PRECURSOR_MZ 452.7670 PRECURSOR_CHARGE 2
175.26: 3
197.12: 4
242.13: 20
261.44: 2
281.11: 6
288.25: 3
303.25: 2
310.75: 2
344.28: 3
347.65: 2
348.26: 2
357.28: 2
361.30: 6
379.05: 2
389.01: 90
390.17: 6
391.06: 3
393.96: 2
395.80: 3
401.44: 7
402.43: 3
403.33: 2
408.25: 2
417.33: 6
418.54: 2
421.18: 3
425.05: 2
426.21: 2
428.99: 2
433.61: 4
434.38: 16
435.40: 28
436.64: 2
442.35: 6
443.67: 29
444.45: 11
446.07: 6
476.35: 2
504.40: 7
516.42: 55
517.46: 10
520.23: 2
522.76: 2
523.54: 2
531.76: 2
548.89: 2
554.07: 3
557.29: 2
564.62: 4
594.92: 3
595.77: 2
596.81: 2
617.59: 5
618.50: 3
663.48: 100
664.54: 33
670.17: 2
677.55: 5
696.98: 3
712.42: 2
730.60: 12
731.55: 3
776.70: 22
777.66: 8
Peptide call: GALFDLLR
How sure: 0.99
Lower-ranked matches: none
Formula: C42H69N11O11
Precursor error: +1.8 ppm
Explained intensity: 69%
Neutral mass: 903.519 Da
Residues the ladder does not order: G1-A2
Assignments:
175.26: 3 [y1]
197.12: 4 [?]
242.13: 20 [b3]
261.44: 2 [?]
281.11: 6 [?]
288.25: 3 [y2]
303.25: 2 [?]
310.75: 2 [?]
344.28: 3 [?]
347.65: 2 [?]
348.26: 2 [?]
357.28: 2 [?]
361.30: 6 [?]
379.05: 2 [?]
389.01: 90 [y6^2+]
390.17: 6 [?]
391.06: 3 [?]
393.96: 2 [?]
395.80: 3 [?]
401.44: 7 [y3]
402.43: 3 [?]
403.33: 2 [?]
408.25: 2 [?]
417.33: 6 [?]
418.54: 2 [?]
421.18: 3 [?]
425.05: 2 [?]
426.21: 2 [?]
428.99: 2 [?]
433.61: 4 [?]
434.38: 16 [?]
435.40: 28 [?]
436.64: 2 [?]
442.35: 6 [?]
443.67: 29 [parent-H2O^2+]
444.45: 11 [?]
446.07: 6 [?]
476.35: 2 [?]
504.40: 7 [b5]
516.42: 55 [y4]
517.46: 10 [y4 M+1]
520.23: 2 [?]
522.76: 2 [?]
523.54: 2 [?]
531.76: 2 [?]
548.89: 2 [?]
554.07: 3 [?]
557.29: 2 [?]
564.62: 4 [?]
594.92: 3 [?]
595.77: 2 [?]
596.81: 2 [?]
617.59: 5 [b6]
618.50: 3 [?]
663.48: 100 [y5]
664.54: 33 [y5 M+1]
670.17: 2 [?]
677.55: 5 [?]
696.98: 3 [?]
712.42: 2 [?]
730.60: 12 [b7]
731.55: 3 [b7 M+1]
776.70: 22 [y6]
777.66: 8 [y6 M+1]

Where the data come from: Species sampled: Selaginella moellendorffii. Co-fractionation mass spectrometry of a native protein extract from the spike moss Selaginella moellendorffii to discover conserved protein complexes. One extract from green tissue was separated by size exclusion chromatography and by a triple-column ion exchange series, and each fraction was analysed by LC-MS/MS. Recorded for this sample: run type: fraction series; material: green tissue; extract: native protein extract, size exclusion chromatography; fraction: SEC fraction 04. Digested with trypsin. MS instrument: Orbitrap Fusion Lumos. Fragments were measured at unit resolution, so match them within 0.5 m/z.